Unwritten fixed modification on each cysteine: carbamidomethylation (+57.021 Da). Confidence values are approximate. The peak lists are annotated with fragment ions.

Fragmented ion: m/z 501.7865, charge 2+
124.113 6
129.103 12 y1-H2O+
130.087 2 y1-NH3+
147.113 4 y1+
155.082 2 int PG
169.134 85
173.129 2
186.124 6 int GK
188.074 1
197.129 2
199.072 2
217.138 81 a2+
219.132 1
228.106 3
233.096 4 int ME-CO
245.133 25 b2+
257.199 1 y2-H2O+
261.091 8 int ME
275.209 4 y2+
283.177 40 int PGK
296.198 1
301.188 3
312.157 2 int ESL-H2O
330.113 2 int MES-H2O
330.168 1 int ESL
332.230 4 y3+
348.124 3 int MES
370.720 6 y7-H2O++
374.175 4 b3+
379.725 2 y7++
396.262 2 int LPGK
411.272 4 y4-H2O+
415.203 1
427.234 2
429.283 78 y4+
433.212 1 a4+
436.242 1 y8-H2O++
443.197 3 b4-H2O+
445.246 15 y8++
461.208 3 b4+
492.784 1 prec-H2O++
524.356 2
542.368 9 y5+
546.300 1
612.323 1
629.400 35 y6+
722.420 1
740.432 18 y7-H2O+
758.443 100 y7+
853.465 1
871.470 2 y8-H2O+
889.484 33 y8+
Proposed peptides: {"LMESLPGKK": 0.99}
Modified residues: none | Molecular formula: C44H79N11O13S | Theoretical neutral mass: 1001.5580 Da | Mass error: +0.5 ppm | Backbone bonds with an ion: 8 of 8 | Source protein: Tumor necrosis factor receptor superfamily member 11B (TNFRSF11B, O00300) | Protein positions: 298-306 | Protein's organism: Homo sapiens | Measured neutral mass: 1001.558 Da | Order not shown by the fragments: none

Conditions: Sample origin: Homo sapiens. Dissociation method: HCD.